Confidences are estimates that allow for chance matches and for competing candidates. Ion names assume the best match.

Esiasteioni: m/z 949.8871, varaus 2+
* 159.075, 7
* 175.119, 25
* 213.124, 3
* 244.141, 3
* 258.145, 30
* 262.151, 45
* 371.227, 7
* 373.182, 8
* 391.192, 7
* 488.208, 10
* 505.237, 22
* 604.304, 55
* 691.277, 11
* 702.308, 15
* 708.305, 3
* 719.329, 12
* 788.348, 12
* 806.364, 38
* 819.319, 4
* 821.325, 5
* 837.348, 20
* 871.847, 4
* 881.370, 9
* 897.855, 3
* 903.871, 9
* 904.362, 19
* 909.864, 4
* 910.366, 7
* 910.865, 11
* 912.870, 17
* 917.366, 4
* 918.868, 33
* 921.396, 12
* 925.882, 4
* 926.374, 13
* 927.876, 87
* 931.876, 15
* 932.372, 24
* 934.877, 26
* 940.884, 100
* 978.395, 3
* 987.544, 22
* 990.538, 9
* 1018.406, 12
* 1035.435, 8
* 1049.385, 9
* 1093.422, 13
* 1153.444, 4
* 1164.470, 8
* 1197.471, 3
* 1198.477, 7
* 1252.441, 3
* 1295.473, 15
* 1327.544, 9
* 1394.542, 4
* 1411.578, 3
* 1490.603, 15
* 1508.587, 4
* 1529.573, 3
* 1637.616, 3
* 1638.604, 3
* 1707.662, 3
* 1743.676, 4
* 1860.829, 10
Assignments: nothing assigned
Proposed peptides: unidentified
Measured neutral mass: 1897.760 Da

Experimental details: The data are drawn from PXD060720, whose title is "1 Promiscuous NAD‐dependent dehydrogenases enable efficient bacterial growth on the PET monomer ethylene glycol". Sample from Paracoccus denitrificans SD1. Recorded for this sample: material: cells. Digestion: trypsin. Instrument: Orbitrap Exploris 480; fragmentation: HCD.